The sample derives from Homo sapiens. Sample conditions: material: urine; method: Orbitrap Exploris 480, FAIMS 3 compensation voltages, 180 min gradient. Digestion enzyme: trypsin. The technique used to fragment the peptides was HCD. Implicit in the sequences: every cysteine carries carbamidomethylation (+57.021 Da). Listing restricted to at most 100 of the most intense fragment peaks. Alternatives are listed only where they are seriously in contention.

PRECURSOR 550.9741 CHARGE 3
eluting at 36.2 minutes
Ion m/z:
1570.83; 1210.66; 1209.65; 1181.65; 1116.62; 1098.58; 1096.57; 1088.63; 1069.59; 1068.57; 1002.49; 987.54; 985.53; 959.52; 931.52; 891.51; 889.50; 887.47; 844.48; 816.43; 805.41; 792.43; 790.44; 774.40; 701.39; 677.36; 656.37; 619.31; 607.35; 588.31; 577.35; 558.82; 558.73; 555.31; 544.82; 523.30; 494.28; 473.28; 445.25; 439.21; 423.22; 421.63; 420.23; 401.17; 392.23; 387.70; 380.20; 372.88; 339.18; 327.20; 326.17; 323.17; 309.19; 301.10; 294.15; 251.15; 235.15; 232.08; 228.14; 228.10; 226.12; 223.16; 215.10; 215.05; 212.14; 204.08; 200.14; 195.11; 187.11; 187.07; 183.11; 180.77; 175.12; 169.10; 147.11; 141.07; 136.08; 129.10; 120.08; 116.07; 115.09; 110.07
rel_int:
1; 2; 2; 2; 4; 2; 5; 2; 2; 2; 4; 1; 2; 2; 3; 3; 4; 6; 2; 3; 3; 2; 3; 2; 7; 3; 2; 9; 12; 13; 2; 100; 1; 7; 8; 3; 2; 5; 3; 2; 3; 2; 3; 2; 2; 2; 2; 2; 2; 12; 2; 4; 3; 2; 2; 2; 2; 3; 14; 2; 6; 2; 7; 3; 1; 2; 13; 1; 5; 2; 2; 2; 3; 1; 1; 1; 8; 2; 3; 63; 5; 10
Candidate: NLVLHSARPGAPPPQP
P(correct): 99%
Mods: none; Molecular formula: C74H119N23O20; Precursor mass error: +0.2 ppm; Bonds covered: 9 of 15; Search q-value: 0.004; Protein's organism: Homo sapiens; Measured neutral mass: 1649.900 Da; Cleavage: one end was not made by the enzyme; Order taken from the database: N1-L2, L4-H5, A7-R8, P9-G10, P13-Q15
Peak labels: 116.07 (y1), 987.54 (y10), 494.28 (y10++), 228.14 (b2), 327.20 (b3), 577.35 (b5), 891.51 (b8), 523.30 (b10++), 1116.62 (b11), 558.82 (b11++), 607.35 (b12++), 226.12 (y2-H2O), 323.17 (y3-H2O), 420.23 (y4-H2O), 309.19 (b3-H2O), 200.14 (a2), 1088.63 (a11), 169.10 (internal AP), 195.11 (internal PP), 223.16 (internal LH-CO), 251.15 (internal LH), 110.07 (H immonium)